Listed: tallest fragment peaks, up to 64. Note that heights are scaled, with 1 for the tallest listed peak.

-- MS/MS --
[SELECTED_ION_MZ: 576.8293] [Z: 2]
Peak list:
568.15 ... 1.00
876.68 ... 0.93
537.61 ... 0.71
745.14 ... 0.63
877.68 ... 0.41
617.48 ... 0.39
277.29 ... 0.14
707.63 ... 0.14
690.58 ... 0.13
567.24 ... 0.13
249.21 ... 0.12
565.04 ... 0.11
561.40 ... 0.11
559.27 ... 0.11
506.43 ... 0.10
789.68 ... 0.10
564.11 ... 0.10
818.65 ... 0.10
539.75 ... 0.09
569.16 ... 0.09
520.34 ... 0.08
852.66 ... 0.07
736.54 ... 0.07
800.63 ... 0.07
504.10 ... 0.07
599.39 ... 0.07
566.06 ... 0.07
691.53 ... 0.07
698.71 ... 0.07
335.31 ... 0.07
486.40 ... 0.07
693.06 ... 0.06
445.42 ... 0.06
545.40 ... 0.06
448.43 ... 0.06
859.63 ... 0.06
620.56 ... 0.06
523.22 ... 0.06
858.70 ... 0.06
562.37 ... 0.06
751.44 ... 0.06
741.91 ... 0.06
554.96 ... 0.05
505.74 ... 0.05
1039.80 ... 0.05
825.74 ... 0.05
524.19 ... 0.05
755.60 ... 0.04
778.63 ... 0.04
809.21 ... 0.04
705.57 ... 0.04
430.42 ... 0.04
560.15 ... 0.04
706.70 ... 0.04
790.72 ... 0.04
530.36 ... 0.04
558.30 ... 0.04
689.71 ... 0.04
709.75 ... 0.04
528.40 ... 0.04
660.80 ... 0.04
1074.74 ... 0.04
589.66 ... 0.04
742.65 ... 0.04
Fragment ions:
ion	m/z
y3 +TSK	335.31
y4 +L	448.43
y5 +L	561.40
y6 +E	690.58
y7 +V	789.68
y8 +S	876.68
y9 +Y	1039.80
y9++	520.34
b2 +LY	277.29
b6	705.57
b7 +L	818.65
y8-H2O	858.70
y8-NH3	859.63
b4-H2O	445.42
b7-H2O	800.63
a2	249.21
p-H2O++	568.15
y6 isotope	691.53
y7 isotope	790.72
y8 isotope	877.68
Assignment: LYSVELLTSK (very high)
Modified residues: none
Molecular formula: C53H89N11O17
Calculated monoisotopic mass: 1151.6438 Da
Intensity explained: 46%
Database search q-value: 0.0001
Precursor neutral mass: 1151.644 Da
Order taken from the database: T8-K10

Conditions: Sample source (organism): Selaginella moellendorffii. Conditions of this sample: run type: fraction series; material: green tissue; extract: native protein extract, size exclusion chromatography; fraction: SEC fraction 20. Proteins were cut into peptides with trypsin. Instrument used: Orbitrap Fusion Lumos. Fragments were measured at unit resolution, so match them within 0.5 m/z.